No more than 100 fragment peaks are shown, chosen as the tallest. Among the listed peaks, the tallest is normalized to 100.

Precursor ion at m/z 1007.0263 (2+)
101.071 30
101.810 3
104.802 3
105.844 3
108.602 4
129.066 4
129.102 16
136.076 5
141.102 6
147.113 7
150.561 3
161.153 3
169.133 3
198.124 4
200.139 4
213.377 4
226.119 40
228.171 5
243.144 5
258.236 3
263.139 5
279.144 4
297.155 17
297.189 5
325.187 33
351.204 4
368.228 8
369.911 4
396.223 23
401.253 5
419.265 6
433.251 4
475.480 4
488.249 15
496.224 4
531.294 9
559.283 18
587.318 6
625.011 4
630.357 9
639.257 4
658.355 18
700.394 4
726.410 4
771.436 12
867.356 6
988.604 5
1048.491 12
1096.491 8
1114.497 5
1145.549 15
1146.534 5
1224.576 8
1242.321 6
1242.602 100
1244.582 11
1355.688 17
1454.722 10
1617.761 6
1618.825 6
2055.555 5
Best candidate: APQVYVLPPPEEE(+57.02)MTKK 15%; APQVYVLPPPEE(+57.02)EMTKK 15%; APQVYVLPPPE(+57.02)EEMTKK 15%; APQVYVLPPPEEEM(+57.02)TKK 15%; anything else 40%
These differ only in where the modification sits.
Measured neutral mass: 2012.038 Da
Fragment matches, taking the likeliest candidate: 101.071 = immonium Q; 129.102 = y1-H2O; 136.076 = immonium Y; 141.102 = a2; 147.113 = y1; 198.124 = int. PQ-CO; 226.119 = int. PQ; 263.139 = int. VY; 279.144 = b3-H2O; 297.155 = b3; 325.187 = int. PQV; 368.228 = a4; 396.223 = b4; 488.249 = int. PQVY; 531.294 = a5; 559.283 = b5; 587.318 = int. PQVYV; 630.357 = a6; 639.257 = int. PPEEE(+57.02); 658.355 = b6; 771.436 = b7; 1048.491 = y8; 1145.549 = y9; 1242.602 = y10; 1355.688 = y11

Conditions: Proteins were subjected to digestion with trypsin. Note that the data were acquired on Q Exactive HF with HCD fragmentation.